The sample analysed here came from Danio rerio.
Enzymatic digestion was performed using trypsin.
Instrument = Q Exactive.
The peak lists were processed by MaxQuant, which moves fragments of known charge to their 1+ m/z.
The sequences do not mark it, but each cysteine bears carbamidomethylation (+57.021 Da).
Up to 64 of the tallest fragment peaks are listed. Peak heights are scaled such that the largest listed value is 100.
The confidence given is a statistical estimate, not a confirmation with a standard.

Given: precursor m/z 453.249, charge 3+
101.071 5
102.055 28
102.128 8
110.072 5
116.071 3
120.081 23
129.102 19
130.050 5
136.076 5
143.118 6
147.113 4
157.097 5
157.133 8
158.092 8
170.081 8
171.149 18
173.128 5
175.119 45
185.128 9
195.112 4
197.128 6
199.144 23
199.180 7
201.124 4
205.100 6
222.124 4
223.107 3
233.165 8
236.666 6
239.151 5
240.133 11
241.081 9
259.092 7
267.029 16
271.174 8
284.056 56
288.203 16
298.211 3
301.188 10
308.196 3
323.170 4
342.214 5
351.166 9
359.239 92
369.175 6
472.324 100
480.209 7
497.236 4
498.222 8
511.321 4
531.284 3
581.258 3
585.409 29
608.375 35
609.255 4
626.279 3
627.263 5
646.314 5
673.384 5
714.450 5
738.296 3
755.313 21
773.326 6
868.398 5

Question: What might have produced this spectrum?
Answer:
1. QKEEEELIALR (0.99)

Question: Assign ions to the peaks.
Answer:
101.07: a1
102.06: immonium E
120.08: b2-H2O++
157.13: int(IA-CO)
158.09: y1-NH3
175.12: y1
185.13: int(IA)
236.67: y4++
239.15: b2-H2O
240.13: b2-NH3
241.08: int(EE-H2O)
259.09: int(EE)
271.17: y2-NH3
288.20: y2
298.21: int(LIA)
342.21: y3-NH3
359.24: y3
369.18: b3-NH3
472.32: y4
497.24: b4-H2O
498.22: b4-NH3
585.41: y5
626.28: b5-H2O
627.26: b5-NH3
714.45: y6
755.31: b6-H2O
773.33: b6
868.40: b7-H2O